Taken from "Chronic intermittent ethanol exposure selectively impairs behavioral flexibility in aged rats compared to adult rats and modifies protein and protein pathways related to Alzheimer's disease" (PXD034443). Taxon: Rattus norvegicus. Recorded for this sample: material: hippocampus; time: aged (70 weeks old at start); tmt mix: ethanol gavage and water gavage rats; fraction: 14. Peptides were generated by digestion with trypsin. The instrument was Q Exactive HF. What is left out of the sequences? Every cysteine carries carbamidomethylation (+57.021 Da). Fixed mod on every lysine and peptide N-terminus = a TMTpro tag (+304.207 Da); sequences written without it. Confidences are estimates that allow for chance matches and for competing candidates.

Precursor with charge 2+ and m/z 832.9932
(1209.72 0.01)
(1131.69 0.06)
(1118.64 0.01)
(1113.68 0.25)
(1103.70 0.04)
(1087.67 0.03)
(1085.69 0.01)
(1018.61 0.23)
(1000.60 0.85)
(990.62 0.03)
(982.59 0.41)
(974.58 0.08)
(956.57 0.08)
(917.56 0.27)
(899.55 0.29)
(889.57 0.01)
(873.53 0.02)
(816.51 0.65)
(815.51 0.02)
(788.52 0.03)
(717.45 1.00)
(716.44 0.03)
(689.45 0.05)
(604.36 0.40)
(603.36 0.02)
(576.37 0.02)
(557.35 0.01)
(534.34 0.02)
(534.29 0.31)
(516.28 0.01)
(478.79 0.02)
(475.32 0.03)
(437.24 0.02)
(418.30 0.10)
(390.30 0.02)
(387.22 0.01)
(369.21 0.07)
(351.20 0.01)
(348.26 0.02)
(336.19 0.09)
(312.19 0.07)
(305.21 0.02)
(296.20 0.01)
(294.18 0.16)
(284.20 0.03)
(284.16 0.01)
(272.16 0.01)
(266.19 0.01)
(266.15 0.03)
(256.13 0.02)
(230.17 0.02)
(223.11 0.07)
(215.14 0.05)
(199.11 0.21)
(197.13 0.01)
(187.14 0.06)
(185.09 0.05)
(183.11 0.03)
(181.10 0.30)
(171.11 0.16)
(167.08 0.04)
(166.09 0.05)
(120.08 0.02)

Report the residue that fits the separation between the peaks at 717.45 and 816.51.
Gap: 99.06 | Match: valine (V) | Residue mass: 99.07

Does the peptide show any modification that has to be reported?
No.

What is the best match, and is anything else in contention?
LGEIVTTIPTIGF 99%

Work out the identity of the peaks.
| m/z | ion |
|---|---|
| 120.08 | F immonium |
| 166.09 | y1 |
| 171.11 | internal-IG |
| 181.10 | internal-PT-H2O |
| 187.14 | internal-TI-CO |
| 197.13 | internal-TI-H2O |
| 199.11 | internal-PT |
| 215.14 | internal-TI |
| 223.11 | y2 |
| 272.16 | internal-TIG |
| 294.18 | internal-TIP-H2O |
| 305.21 | cleaved tag |
| 312.19 | internal-TIP |
| 336.19 | y3 |
| 369.21 | internal-PTIG |
| 390.30 | a1 |
| 418.30 | b1 |
| 437.24 | y4 |
| 475.32 | b2 |
| 516.28 | y5-H2O |
| 534.29 | y5 |
| 576.37 | a3 |
| 604.36 | b3 |
| 689.45 | a4 |
| 717.45 | b4 |
| 788.52 | a5 |
| 816.51 | b5 |
| 889.57 | a6 |
| 899.55 | b6-H2O |
| 917.56 | b6 |
| 990.62 | a7 |
| 1000.60 | b7-H2O |
| 1018.61 | b7 |
| 1103.70 | a8 |
| 1113.68 | b8-H2O |
| 1131.69 | b8 |